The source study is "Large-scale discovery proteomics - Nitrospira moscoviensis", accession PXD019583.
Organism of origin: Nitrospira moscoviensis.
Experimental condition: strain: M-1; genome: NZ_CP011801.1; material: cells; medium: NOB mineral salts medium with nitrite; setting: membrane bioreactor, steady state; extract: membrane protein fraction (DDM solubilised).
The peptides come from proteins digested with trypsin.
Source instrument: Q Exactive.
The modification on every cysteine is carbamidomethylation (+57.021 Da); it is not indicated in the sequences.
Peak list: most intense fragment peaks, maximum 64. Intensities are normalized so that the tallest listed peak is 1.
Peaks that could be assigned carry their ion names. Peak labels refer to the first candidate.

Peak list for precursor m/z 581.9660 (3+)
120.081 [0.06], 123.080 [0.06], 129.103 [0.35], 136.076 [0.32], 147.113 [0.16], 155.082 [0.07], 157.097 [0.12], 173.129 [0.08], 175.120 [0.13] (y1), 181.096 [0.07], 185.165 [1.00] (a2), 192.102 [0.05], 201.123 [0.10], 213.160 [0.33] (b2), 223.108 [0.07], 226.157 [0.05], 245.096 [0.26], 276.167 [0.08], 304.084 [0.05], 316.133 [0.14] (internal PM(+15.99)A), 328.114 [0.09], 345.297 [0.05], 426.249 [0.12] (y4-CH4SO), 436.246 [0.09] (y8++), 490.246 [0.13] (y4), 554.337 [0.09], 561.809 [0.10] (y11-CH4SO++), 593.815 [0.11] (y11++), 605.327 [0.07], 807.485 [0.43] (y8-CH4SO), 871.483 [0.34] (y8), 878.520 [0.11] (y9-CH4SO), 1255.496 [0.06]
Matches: {"LVEESPM(+15.99)APGVKPM(+15.99)AR": 0.90}
Monoisotopic mass: 1742.8695 Da; Precursor mass error: +3.8 ppm; Bonds covered: 5 of 15; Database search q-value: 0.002; From protein: Uncharacterized protein (NITMOv2_1004, A0A0K2G8Z6); Protein's organism: Nitrospira moscoviensis; Precursor neutral mass: 1742.876 Da